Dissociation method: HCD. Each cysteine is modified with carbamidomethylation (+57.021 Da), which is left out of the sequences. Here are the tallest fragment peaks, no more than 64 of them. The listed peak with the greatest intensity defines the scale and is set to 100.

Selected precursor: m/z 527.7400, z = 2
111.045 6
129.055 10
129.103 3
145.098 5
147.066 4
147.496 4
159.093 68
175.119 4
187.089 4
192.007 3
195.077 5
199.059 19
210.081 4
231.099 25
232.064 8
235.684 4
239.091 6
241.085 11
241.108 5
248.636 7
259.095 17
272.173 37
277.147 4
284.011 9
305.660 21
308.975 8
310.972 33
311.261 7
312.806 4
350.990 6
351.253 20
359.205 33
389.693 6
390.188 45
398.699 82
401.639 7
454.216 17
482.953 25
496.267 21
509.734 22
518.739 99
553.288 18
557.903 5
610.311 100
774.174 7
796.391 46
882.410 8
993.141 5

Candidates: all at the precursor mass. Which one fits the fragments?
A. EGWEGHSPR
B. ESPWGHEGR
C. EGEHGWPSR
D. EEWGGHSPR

Option D. b and y ion matches: 7 for A, 1 for B, 2 for C and 12 for D.

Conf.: firm
What each peak is: [(175.12, "y1 +R"), (272.17, "y2 +P"), (359.21, "y3 +S"), (496.27, "y4 +H"), (248.64, "y4^2+"), (553.29, "y5 +G"), (277.15, "y5^2+"), (610.31, "y6 +G"), (305.66, "y6^2+"), (796.39, "y7 +W"), (398.70, "y7^2+"), (259.10, "b2 +EE"), (389.69, "y7-18^2+"), (390.19, "y7-17^2+"), (454.22, "y8-18^2+"), (241.09, "b2-18"), (231.10, "a2"), (518.74, "precursor-18^2+"), (159.09, "imm. W")]